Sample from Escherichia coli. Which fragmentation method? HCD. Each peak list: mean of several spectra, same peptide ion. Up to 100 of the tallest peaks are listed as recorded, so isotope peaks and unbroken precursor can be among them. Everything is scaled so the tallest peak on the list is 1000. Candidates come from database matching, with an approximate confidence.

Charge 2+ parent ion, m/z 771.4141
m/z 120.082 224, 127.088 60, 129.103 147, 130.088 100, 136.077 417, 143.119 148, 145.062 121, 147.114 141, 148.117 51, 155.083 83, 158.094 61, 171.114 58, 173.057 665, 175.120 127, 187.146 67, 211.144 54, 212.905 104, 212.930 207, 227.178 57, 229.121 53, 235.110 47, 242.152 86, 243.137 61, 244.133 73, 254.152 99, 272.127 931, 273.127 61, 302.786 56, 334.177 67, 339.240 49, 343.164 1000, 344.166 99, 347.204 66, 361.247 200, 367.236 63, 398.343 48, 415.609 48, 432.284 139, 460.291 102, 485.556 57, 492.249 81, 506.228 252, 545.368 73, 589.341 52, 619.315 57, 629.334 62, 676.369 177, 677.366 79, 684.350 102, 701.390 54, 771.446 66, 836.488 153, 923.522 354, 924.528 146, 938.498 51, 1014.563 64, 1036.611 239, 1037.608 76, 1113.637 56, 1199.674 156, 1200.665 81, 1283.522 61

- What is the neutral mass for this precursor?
  In daltons, 1540.814, from (m/z − 1.00728) × 2.

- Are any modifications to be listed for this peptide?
  Yes, carbamylation on the N-terminus.

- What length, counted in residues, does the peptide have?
  Its length is 13 residues.

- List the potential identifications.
  [+43.0058]-EVAYLSYQLATIK
Confidence: confident, 99%
Other contenders: none found

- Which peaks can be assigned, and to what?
  147.114,y1
361.247,y3
432.284,y4
545.368,y5
836.488,y7
923.522,y8
1036.611,y9
1199.674,y10
173.057,b1
272.127,b2
343.164,b3
506.228,b4
619.315,b5
129.103,y1-H2O
130.088,y1-NH3
145.062,a1
244.133,a2
143.119,internal-VA-CO
171.114,internal-VA
235.110,internal-AY
242.152,internal-QL
334.177,internal-VAY
492.249,internal-LSYQ
136.077,immonium Y
273.127,b2 isotope
344.166,b3 isotope
924.528,y8 isotope
1037.608,y9 isotope
1200.665,y10 isotope

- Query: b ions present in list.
  b1, b2, b3, b4 and b5.

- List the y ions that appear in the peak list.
  y1, y3, y4, y5, y7, y8, y9 and y10.